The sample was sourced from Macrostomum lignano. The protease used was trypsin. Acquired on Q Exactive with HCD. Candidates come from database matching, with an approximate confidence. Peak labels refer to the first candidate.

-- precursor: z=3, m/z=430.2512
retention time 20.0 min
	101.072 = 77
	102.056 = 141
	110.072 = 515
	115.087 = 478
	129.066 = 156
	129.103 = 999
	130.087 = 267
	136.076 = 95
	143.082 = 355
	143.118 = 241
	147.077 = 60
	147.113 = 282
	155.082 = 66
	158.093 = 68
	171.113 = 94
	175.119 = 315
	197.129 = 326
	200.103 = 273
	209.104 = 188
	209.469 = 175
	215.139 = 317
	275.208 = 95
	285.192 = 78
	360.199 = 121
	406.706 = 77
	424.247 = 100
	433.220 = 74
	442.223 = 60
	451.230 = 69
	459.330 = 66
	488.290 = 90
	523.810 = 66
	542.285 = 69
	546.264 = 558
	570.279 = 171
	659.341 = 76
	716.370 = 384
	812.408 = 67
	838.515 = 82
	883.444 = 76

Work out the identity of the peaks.
147.11	y1 +K
275.21	y2 +K
459.33	y4 +AI
838.52	y7 +HLE
488.29	y8++ +H
523.81	y9++ +A
451.23	b4
129.10	y1-H2O
130.09	y1-NH3
433.22	b4-H2O
570.28	b5-H2O
812.41	b7-H2O
406.71	b7-H2O++
883.44	b8-H2O
442.22	b8-H2O++
102.06	a1
215.14	a2
424.25	parent-H2O+++
110.07	immonium H

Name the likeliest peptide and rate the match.
1) EIAHHLEAIKK: 99%

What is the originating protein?
ATP synthase F1 subunit epsilon (BOX15_Mlig026008g2, A0A267H432), residues 115 to 125 (not unique: other genes encoding it, 1).

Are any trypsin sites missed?
1, C-terminal to K10.

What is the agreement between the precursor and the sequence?
The m/z should be 430.2506 in theory, so the error is +1.4 ppm.